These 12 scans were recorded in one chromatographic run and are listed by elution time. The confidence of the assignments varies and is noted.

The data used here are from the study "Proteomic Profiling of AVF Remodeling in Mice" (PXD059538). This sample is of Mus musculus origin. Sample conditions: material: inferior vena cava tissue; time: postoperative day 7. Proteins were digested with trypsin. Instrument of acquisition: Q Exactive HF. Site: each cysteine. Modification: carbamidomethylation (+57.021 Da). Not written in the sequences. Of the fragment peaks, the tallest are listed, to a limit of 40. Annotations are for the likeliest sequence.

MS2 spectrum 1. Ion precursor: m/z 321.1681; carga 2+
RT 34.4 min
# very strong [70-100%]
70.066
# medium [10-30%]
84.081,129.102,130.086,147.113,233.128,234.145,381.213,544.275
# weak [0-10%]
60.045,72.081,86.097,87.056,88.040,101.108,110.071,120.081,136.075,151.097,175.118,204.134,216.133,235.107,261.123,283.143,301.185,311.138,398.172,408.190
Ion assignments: no ion series assigned
First choice: unassigned

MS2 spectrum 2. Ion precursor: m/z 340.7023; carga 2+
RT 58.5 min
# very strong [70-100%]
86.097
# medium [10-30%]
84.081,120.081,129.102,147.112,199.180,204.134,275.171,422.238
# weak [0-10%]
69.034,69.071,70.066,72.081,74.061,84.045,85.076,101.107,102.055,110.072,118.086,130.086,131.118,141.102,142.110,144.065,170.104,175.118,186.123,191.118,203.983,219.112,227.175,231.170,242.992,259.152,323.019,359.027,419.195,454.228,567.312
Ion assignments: no ion series assigned
First choice: no reliable match

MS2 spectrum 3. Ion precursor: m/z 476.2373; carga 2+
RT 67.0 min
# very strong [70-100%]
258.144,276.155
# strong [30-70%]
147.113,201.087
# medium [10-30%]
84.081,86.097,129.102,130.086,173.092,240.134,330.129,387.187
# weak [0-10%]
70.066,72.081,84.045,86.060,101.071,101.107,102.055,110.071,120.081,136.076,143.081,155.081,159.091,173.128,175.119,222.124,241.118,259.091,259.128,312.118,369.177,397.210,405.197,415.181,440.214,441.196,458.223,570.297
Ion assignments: no ion series assigned
First choice: no confident match

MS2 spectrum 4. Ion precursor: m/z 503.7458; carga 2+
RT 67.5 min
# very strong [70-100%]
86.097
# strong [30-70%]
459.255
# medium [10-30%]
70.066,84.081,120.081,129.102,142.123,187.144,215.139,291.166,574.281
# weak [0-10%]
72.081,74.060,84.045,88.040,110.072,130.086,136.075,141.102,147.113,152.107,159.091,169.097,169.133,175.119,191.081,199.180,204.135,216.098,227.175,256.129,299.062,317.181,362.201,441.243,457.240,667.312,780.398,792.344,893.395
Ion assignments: no ion series assigned
First choice: unknown

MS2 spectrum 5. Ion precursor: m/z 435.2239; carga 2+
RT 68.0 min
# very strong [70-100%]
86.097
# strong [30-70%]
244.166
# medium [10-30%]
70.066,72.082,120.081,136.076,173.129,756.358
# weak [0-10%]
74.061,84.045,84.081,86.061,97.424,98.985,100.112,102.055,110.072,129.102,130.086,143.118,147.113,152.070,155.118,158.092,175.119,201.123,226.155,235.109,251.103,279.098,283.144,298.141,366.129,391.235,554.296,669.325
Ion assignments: no ion series assigned
First choice: no confident match

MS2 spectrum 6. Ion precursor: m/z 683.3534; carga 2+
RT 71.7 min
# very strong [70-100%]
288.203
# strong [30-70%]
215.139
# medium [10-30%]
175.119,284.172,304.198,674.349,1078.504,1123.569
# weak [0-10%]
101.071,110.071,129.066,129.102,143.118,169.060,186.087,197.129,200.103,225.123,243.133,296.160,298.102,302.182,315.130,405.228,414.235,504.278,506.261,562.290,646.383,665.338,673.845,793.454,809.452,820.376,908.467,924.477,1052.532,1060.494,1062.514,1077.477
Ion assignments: no ion series assigned
First choice: unassigned

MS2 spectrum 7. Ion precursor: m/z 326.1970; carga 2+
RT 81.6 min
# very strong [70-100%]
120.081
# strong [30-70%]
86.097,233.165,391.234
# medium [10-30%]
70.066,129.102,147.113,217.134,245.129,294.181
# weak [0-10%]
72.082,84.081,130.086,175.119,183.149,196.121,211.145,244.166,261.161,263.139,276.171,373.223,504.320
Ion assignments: no ion series assigned
First choice: no confident match

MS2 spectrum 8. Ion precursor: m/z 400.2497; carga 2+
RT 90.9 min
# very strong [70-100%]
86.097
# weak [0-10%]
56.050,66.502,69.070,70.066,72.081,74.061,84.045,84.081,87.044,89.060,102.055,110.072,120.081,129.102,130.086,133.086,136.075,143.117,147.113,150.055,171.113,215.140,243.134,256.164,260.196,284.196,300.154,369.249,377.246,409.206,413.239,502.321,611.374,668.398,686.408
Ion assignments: no ion series assigned
First choice: no confident match

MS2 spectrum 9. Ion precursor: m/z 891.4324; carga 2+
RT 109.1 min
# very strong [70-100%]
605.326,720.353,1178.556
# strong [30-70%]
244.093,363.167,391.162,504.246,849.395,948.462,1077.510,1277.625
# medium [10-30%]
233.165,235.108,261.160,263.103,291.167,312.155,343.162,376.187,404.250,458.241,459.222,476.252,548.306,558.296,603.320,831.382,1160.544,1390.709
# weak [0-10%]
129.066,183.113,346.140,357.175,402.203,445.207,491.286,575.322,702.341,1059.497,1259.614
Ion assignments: no ion series assigned
First choice: no reliable match

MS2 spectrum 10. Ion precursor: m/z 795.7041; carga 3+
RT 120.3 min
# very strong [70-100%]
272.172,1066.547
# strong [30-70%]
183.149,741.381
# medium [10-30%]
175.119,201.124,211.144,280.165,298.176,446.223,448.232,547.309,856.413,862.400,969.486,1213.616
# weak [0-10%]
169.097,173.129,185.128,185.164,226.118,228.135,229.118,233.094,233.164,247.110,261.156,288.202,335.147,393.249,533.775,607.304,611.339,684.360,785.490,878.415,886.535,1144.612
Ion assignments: no ion series assigned
First choice: no confident match

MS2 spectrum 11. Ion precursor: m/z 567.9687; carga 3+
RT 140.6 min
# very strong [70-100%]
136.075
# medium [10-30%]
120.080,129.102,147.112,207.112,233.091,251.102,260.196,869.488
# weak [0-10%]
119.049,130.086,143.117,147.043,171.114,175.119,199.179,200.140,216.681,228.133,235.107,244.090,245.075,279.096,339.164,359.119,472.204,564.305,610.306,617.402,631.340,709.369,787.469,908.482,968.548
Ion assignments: y_1-H2O at 129.102; y_1-NH3 at 130.086; immonium Y at 136.075; y_1 at 147.112; int(NL-CO) at 200.140; int(NL) at 228.133; int(EN) at 244.090; int(DE) at 245.075; a_2 at 251.102; y_2 at 260.196; b_2 at 279.096; int(DEN) at 359.119; int(DENL) at 472.204; y_5 at 617.402; y_7 at 869.488; y_8 at 968.548
First choice: YDENLVVHDIMLLK (0.90)
Formula: C77H124N18O23S | Bonds covered: 6 of 13 | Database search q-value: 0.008 | Protein match: Chymase (Cma1, P21844) | Organism: Mus musculus

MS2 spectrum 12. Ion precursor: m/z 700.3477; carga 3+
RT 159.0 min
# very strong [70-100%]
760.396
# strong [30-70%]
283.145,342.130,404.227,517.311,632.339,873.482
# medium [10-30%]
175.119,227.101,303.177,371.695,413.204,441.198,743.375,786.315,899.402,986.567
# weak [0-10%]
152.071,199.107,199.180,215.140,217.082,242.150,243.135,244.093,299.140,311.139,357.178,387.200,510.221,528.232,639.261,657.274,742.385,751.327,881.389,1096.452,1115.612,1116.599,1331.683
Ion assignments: no ion series assigned
First choice: no reliable match